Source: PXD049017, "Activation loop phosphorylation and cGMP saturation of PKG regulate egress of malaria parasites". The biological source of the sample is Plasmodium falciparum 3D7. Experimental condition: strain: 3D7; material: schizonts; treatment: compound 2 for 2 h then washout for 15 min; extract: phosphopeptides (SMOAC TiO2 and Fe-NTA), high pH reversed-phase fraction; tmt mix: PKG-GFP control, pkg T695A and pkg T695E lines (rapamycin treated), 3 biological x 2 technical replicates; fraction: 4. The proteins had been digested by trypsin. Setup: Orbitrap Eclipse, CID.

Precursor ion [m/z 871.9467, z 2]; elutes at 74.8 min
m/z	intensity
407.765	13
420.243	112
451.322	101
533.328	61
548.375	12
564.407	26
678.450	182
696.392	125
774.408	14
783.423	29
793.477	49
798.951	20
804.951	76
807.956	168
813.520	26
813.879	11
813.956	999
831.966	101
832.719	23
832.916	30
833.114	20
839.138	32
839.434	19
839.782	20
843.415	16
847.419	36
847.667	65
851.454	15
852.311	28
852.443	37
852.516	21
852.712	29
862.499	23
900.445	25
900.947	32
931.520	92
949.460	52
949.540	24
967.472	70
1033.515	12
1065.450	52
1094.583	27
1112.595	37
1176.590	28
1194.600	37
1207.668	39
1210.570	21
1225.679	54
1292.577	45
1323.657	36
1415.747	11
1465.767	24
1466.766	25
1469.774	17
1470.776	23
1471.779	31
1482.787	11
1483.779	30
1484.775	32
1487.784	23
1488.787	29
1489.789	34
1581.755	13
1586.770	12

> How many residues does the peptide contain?
The peptide is 9 residues long.

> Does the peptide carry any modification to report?
Yes. Modification(s): a TMTpro tag on the N-terminus, phosphorylation on S5 and a TMTpro tag on K9.

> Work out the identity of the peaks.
[(451.322, "y1 +K(tmtpro)"), (564.407, "y2 +I"), (678.450, "y3 +N"), (793.477, "y4 +D"), (1210.570, "y7 +YSS(ph)"), (1323.657, "y8 +I"), (420.243, "b1 +(tmtpro)-D"), (533.328, "b2 +I"), (696.392, "b3 +Y"), (783.423, "b4 +S"), (1065.450, "b6 +S(ph)D"), (1292.577, "b8 +NI"), (862.499, "y5-H3PO4"), (949.540, "y6-H3PO4"), (1112.595, "y7-H3PO4"), (1225.679, "y8-H3PO4"), (852.443, "b5-H3PO4"), (967.472, "b6-H3PO4"), (1194.600, "b8-H3PO4")]

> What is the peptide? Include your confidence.
1. (tmtpro)-DIYSS(ph)DNIK(tmtpro) 0.98

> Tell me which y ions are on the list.
y1, y2, y3, y4, y7 and y8.

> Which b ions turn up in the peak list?
b1, b2, b3, b4, b6 and b8.

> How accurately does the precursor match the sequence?
With a calculated m/z of 871.9465, the error comes to +0.2 ppm.